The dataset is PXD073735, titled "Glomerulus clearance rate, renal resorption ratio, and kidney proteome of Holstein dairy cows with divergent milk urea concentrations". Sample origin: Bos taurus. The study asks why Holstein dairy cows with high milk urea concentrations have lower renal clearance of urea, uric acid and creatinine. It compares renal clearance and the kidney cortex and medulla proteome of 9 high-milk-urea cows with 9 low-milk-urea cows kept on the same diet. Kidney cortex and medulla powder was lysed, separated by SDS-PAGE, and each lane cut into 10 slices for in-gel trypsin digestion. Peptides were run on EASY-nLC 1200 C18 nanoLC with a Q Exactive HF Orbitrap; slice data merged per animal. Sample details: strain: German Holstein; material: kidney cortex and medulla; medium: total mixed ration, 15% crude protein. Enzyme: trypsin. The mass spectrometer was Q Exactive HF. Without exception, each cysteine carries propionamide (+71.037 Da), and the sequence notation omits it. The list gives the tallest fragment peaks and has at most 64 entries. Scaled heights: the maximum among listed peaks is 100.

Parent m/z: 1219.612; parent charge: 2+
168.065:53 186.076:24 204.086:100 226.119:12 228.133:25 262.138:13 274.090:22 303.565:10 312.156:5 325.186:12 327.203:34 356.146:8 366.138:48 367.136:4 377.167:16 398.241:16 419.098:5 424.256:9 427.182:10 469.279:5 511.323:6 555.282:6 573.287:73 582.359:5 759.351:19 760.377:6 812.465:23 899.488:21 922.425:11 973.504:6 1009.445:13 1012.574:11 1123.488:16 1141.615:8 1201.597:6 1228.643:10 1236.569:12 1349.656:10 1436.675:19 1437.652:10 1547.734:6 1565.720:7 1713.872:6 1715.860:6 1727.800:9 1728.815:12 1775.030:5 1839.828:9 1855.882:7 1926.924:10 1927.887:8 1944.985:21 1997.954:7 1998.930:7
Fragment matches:
- b2, 228.133
- y2, 262.138
- int PVD, 312.156
- b3, 327.203
- y3, 377.167
- int NVLA, 398.241
- int PVDD, 427.182
- b5, 511.323
- y5-H2O, 555.282
- y5, 573.287
- b6, 582.359
- y7, 759.351
- y8, 922.425
- y9, 1009.445
- y10, 1123.488
- y11, 1236.569
- y12, 1349.656
- y13, 1436.675
- y14-H2O, 1547.734
- y14, 1565.720
- y16-NH3, 1839.828
- y17, 1927.887
- b18-H2O, 1944.985
- y18, 1998.930
Likeliest peptide: INVLAAQYQ[+0.9840]SLLNSYGEPVDDK - 0.75 or INVLAAQYQSLLNSYGEPVDDK isolated at M+1 - 0.15
Protein match: Dynamin-1-like protein (DNM1L, Q2KIA5)
Taxon: Bos taurus